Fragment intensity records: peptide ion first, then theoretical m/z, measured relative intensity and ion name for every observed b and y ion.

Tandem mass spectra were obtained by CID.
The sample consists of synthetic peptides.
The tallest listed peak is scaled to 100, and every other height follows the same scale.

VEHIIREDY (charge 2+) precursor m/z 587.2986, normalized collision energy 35
182.081  1 y1 / 229.118  1 b2 / 291.630  1 y4^2+ / 297.108  1 y2 / 348.172  3 y5^2+
366.177  17 b3 / 374.727  1 b6^2+ / 404.714  1 y6^2+ / 426.151  1 y3 / 439.248  3 b7^2+
473.243  100 y7^2+ / 479.261  13 b4 / 496.762  32 b8^2+ / 537.764  5 y8^2+ / 582.252  5 y4
592.345  1 b5 / 695.336  29 y5 / 748.446  4 b6 / 808.420  21 y6 / 877.489  2 b7
945.479  8 y7 / 992.516  2 b8 / 1074.521  1 y8

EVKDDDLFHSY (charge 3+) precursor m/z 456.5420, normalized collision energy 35
179.110  1 b3^2+ / 182.081  2 y1 / 203.590  1 y3^2+ / 229.118  1 b2 / 236.624  1 b4^2+
269.113  2 y2 / 294.137  1 b5^2+ / 333.666  24 y5^2+ / 351.651  1 b6^2+ / 357.213  1 b3
391.179  1 y6^2+ / 406.172  13 y3 / 448.693  1 y7^2+ / 472.240  1 b4 / 481.727  1 b8^2+
550.256  1 b9^2+ / 553.241  100 y4 / 570.254  5 y9^2+ / 587.267  1 b5 / 593.772  1 b10^2+
666.325  11 y5 / 702.294  3 b6 / 781.352  1 y6 / 815.378  1 b7 / 896.378  1 y7
1011.405  1 y8

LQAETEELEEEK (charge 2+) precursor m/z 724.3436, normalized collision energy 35
242.150  19 b2 / 276.155  3 y2 / 313.187  8 b3 / 405.198  6 y3 / 442.230  6 b4
453.209  1 y7^2+ / 503.732  1 y8^2+ / 534.241  14 y4 / 543.277  2 b5 / 568.254  1 y9^2+
603.772  1 y10^2+ / 647.325  10 y5 / 667.802  8 y11^2+ / 672.320  4 b6 / 776.367  13 y6
801.362  4 b7 / 905.410  16 y7 / 914.447  6 b8 / 1006.458  32 y8 / 1043.489  6 b9
1135.500  21 y9 / 1172.532  4 b10 / 1206.537  100 y10 / 1301.574  3 b11 / 1334.596  1 y11